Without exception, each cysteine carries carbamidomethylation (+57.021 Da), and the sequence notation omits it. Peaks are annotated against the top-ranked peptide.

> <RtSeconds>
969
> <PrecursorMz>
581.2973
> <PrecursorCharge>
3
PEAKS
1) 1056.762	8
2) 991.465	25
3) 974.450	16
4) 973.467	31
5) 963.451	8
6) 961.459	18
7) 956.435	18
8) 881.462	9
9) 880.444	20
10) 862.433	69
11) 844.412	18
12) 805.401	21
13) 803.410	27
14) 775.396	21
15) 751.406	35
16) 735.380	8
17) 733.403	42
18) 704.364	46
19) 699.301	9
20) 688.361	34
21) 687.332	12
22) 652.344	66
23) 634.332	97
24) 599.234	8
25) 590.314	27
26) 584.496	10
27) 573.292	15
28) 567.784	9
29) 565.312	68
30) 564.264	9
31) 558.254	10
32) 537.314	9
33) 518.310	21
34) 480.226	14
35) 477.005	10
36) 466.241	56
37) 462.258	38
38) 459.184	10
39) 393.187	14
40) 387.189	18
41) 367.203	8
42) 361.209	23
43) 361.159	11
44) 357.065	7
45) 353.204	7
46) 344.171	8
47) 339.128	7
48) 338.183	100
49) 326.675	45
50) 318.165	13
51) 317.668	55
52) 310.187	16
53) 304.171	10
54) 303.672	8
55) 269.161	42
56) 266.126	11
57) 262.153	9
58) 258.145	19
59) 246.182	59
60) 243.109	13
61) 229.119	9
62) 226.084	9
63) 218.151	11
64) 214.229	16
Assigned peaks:
m/z 338.18: b2
m/z 634.33: b5-H2O
m/z 862.43: y8
m/z 565.31: b4
m/z 652.34: b5
m/z 246.18: y2
m/z 466.24: b3
m/z 317.67: b5-H2O++
m/z 704.36: y6
m/z 326.68: b5++
m/z 733.40: b6-H2O
m/z 462.26: y4
m/z 751.41: b6
m/z 973.47: y9-H2O
m/z 590.31: y5
m/z 991.47: y9
m/z 361.21: y3
m/z 805.40: y7
m/z 880.44: b7
m/z 844.41: y8-H2O
m/z 387.19: internal VEGT
m/z 974.45: y9-NH3
m/z 310.19: a2
m/z 573.29: y5-NH3
m/z 318.17: b5-NH3++
m/z 243.11: internal NQ
m/z 687.33: y6-NH3
m/z 266.13: internal HQ
m/z 459.18: internal NQTD
m/z 537.31: a4
m/z 229.12: internal VE
m/z 567.78: b10-H2O++
m/z 344.17: y6-NH3++
m/z 367.20: b6-H2O++
Proposed peptides: {"K(+72.02)HQVSVEGTNQTDVK": "90%"}
Mods: lactylation on K1
Molecular formula: C72H120N22O28
Protein: Mediator of DNA damage checkpoint protein 1 (MDC1, Q14676)
Species: Homo sapiens
Observed mass: 1740.870 Da
Residues the ladder does not order: K1-H2, V14-K15

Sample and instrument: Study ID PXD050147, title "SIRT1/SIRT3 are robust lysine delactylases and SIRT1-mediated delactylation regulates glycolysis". Source organism: Homo sapiens. Sample conditions: strain: HepG2; material: cells; health: hepatoblastoma; genotype: wild type; extract: lysine lactylation peptide enrichment (pan anti-Kla). Proteins were digested with trypsin. The instrument in this experiment was Q Exactive HF; ions were fragmented by HCD.